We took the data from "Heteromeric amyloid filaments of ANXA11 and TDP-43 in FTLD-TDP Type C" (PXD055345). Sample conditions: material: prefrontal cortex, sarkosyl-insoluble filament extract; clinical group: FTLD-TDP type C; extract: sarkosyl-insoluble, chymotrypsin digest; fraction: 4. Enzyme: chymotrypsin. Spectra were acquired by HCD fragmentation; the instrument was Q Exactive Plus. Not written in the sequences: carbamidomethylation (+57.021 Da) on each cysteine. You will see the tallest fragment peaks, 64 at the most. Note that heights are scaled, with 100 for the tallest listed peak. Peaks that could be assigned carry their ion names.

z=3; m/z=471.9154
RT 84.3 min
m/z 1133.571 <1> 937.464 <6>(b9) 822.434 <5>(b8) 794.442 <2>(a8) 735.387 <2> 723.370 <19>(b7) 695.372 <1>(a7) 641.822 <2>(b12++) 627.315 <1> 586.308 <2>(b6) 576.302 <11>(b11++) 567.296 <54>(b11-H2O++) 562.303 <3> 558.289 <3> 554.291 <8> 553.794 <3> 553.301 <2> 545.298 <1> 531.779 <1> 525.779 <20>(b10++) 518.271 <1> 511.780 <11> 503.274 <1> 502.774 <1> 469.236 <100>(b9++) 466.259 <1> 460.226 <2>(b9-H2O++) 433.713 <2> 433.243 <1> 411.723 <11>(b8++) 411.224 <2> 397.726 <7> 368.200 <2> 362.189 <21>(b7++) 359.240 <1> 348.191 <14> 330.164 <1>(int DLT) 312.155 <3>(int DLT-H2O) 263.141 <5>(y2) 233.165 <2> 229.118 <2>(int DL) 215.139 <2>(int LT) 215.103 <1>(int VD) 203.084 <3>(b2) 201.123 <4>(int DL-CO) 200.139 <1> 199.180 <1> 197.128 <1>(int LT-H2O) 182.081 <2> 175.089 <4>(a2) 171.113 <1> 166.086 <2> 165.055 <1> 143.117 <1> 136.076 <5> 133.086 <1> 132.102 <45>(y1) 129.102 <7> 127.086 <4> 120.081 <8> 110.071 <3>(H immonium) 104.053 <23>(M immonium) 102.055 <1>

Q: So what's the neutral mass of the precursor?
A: The value is 1412.724 Da, the product of (m/z − 1.00728) and 3.

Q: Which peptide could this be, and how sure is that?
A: AMIRGGHVDLTML (prob. 99%)